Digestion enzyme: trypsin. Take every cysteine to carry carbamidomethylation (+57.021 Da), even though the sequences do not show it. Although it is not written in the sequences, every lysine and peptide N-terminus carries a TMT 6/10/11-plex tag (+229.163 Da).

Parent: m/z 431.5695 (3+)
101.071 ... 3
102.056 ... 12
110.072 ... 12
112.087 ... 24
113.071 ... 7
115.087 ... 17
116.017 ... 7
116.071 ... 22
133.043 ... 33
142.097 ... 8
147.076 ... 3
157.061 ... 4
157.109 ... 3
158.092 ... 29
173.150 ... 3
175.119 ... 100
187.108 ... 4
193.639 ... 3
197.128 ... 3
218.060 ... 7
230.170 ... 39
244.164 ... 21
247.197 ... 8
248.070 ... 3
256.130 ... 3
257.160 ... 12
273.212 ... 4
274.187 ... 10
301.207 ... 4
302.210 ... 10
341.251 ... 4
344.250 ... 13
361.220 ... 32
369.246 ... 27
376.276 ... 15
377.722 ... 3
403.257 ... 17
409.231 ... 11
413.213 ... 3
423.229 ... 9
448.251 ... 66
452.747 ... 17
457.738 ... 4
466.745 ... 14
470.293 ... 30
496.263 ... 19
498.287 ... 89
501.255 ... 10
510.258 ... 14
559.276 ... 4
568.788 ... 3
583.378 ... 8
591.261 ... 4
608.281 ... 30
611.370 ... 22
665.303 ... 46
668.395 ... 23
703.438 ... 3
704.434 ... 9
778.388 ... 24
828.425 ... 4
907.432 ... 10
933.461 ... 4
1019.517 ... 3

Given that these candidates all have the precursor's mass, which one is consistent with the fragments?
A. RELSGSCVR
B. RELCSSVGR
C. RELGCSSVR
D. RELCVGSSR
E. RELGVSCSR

Pick C, RELGCSSVR. Matched b and y ions per candidate: 8 for A, 5 for B, 13 for C, 5 for D and 6 for E.

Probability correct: 99%
Annotation: 175.12 -> y1+ | 498.29 -> b2-NH3+ | 448.25 -> y4+ | 665.30 -> y6+ | 230.17 -> intact tag | 133.04 -> imm C(cam) | 361.22 -> y3+ | 608.28 -> y5+ | 158.09 -> y1-NH3+ | 112.09 -> imm R-NH3 | 778.39 -> y7+ | 668.40 -> b4-NH3+ | 611.37 -> b3-NH3+ | 510.26 -> b7++ | 466.75 -> b6++ | 102.06 -> imm E | 257.16 -> y2-NH3+ | 907.43 -> y8+ | 501.26 -> b7-H2O++ | 274.19 -> y2+ | 423.23 -> b5++ | 218.06 -> int. GC | 187.11 -> int. SV | 828.43 -> b5-NH3+ | 591.26 -> y5-NH3+ | 457.74 -> b6-H2O++ | 1019.52 -> b7+ | 193.64 -> b1++ | 157.11 -> y1-H2O+ | 248.07 -> int. CS